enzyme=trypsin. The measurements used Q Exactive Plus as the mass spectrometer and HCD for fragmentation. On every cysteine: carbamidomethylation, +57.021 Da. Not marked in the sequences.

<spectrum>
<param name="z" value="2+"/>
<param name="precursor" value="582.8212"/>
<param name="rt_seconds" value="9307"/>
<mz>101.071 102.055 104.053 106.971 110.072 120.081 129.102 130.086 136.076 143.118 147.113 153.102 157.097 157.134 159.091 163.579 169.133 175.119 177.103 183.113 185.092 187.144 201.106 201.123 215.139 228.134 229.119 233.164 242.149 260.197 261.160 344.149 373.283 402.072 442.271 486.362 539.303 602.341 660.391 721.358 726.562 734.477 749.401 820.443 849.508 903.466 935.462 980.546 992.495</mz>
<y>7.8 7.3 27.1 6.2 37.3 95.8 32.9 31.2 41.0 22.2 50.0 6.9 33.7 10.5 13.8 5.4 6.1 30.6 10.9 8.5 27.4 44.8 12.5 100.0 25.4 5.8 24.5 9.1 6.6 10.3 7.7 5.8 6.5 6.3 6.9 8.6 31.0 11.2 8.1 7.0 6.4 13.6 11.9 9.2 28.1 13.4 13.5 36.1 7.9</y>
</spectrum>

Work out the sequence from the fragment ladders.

Precursor at m/z 582.8212 and 2+, hence neutral mass 1163.628 Da.

y ions: C-terminus first, starting mass water plus a proton (19.018):
y1 147.113: +128.095 = K
y2 260.197: +113.084 = L/I
y3 373.283: +113.086 = L/I
y4 486.362: +113.079 = L/I
y6 734.477: +248.115 = a gap that fits F + T (order open)
y7 849.508: +115.031 = D
y8 980.546: +131.038 = M
Spacing between the final y ion and MH+: 184.09 = a gap that fits P + S (order open)

These steps get as far as [184.09]MD[248.115]LLLK, leaving the gaps open. Read L as L or I.

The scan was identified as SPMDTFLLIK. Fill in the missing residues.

184.09 = SP (calculated 184.085)
248.115 = TF (calculated 248.116)
The peptide's calculated mass is 1163.626 Da.

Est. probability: 99%
Peak labels: Imm-M = 104.053, Imm-F = 120.081, y1-18 = 129.102, y1-17 = 130.086, y1 = 147.113, a2 = 157.097, b2 = 185.092, internal-FL-28 = 233.164, y2 = 260.197, internal-FL = 261.160, y3 = 373.283, y4 = 486.362, y9(2+) = 539.303, y6 = 734.477, y7 = 849.508, y8 = 980.546